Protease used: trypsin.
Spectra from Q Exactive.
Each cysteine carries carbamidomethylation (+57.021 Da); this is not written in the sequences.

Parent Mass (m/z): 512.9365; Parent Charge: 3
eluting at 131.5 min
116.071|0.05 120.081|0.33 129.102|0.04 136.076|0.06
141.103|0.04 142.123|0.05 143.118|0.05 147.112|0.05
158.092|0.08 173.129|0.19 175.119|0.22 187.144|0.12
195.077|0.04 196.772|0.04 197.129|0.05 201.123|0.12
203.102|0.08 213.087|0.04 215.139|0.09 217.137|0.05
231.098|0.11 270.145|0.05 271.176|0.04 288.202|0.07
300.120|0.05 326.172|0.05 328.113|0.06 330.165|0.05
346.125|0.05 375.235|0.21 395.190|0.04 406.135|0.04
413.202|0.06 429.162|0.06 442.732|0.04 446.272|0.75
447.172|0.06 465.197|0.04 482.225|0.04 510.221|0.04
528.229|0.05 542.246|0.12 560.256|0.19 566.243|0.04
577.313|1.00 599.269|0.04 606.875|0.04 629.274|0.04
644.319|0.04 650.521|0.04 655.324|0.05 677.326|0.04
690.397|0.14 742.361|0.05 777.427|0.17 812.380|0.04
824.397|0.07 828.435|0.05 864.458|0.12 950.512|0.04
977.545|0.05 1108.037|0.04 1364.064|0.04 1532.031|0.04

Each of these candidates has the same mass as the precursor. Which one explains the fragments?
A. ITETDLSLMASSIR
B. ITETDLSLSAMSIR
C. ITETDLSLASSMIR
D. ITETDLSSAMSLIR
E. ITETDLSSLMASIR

Candidate E, ITETDLSSLMASIR. b and y ions matched to peaks: 8 for A, 9 for B, 7 for C, 8 for D and 11 for E.

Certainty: 99%
Interpreted peaks: [(175.119, "y1+"), (288.202, "y2+"), (375.235, "y3+"), (446.272, "y4+"), (577.313, "y5+"), (690.397, "y6+"), (777.427, "y7+"), (864.458, "y8+"), (977.545, "y9+"), (215.139, "b2+"), (560.256, "b5+"), (158.092, "y1-NH3+"), (271.176, "y2-NH3+"), (197.129, "b2-H2O+"), (326.172, "b3-H2O+"), (542.246, "b5-H2O+"), (655.324, "b6-H2O+"), (742.361, "b7-H2O+"), (187.144, "a2+"), (173.129, "internal-LS-CO"), (201.123, "internal-LS"), (203.102, "internal-TE-CO"), (213.087, "internal-TE-H2O"), (231.098, "internal-TE"), (328.113, "internal-ETD-H2O"), (330.165, "internal-TDL"), (346.125, "internal-ETD"), (447.172, "internal-TETD")]